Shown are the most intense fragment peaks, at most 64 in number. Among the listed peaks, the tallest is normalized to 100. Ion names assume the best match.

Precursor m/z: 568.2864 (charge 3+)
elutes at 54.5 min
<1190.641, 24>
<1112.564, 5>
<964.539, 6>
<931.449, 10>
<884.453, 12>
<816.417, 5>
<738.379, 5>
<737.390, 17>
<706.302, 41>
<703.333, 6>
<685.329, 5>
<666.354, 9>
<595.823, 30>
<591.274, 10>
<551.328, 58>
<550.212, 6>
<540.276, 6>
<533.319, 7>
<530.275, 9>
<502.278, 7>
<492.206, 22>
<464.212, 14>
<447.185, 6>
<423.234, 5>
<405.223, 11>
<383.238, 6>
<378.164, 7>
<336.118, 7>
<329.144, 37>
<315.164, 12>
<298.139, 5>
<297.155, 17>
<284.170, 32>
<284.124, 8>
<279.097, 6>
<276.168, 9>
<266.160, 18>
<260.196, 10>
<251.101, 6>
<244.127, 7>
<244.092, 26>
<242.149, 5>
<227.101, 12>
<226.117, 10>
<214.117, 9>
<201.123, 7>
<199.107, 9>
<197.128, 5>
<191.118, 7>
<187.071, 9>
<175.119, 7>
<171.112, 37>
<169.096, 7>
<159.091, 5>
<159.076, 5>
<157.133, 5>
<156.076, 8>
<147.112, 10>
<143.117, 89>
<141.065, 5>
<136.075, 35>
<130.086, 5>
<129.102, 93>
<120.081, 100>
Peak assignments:
120.08 F immonium
129.10 a1
143.12 internal-AV-CO
551.33 y5
706.30 b6
171.11 internal-AV
329.14 b3
136.08 Y immonium
284.17 y2
492.21 b4
266.16 y2-H2O
737.39 y7
464.21 a4
884.45 y8
405.22 internal-PAVH
591.27 b5
147.11 y1
276.17 y5²⁺
214.12 b2
187.07 internal-AD
666.35 y6
284.12 internal-ADP
336.12 internal-GDY
169.10 internal-PA
378.16 internal-DYV
251.10 internal-DY-CO
383.24 y3
279.10 internal-DY
130.09 y1-NH3
159.08 internal-AD-CO
1112.56 y10
Plausible peptides: {"[Carbamidomethyl]-VGDYVDIFADPAVHK": "75%", "something else": "25%"}
Neutral mass: 1701.837 Da

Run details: The sample comes from Phaeodactylum tricornutum. Experimental condition: material: cells. Proteolysis was carried out with trypsin. Instrument of acquisition: Q Exactive Plus.